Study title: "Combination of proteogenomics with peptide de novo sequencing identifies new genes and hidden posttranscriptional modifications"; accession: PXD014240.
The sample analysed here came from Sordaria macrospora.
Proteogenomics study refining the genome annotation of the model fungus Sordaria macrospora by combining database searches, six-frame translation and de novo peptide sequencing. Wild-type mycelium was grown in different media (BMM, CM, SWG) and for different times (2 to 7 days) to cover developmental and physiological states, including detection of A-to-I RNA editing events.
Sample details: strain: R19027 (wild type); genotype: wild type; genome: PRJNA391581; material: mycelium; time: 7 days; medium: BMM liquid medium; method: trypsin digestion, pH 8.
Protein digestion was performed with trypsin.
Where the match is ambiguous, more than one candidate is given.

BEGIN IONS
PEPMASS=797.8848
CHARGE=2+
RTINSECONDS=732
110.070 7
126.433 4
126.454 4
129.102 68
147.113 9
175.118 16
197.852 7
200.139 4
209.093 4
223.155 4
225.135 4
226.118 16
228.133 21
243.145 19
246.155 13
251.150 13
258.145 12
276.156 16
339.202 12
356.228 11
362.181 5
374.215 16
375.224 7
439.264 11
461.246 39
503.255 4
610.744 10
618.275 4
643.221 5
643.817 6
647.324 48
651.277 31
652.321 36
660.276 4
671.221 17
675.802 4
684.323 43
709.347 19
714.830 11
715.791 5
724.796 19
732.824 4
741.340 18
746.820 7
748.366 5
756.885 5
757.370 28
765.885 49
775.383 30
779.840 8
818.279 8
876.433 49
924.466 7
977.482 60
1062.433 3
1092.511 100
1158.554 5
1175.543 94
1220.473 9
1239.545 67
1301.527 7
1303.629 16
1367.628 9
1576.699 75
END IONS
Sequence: INKM(+15.99)DTTQWSQAR
Certainty: 0.99
Molecular formula: C66H107N21O23S | Error: -1.2 ppm | Matched intensity: 66% | Species: Sordaria macrospora | Measured neutral mass: 1593.755 Da | Cleavage: one end was not made by the enzyme
Fragment annotation: 1092.511 (y9), 1175.543 (y10-CH4SO), 1239.545 (y10), 977.482 (y8), 765.885 (prec-CH4SO++), 876.433 (y7), 647.324 (y5), 684.323 (y11++), 461.246 (y4), 652.321 (y11-CH4SO++), 775.383 (y6), 757.370 (y6-H2O), 228.133 (b2), 709.347 (y12-CH4SO++), 243.145 (internal-NK), 741.340 (y12++), 1303.629 (y11-CH4SO), 175.118 (y1), 374.215 (y3), 246.155 (y2), 339.202 (b3-NH3), 439.264 (b4-CH4SO), 356.228 (b3), 1367.628 (y11), 675.802 (y11-NH3++), 503.255 (b4), 732.824 (y12-NH3++), 200.139 (a2)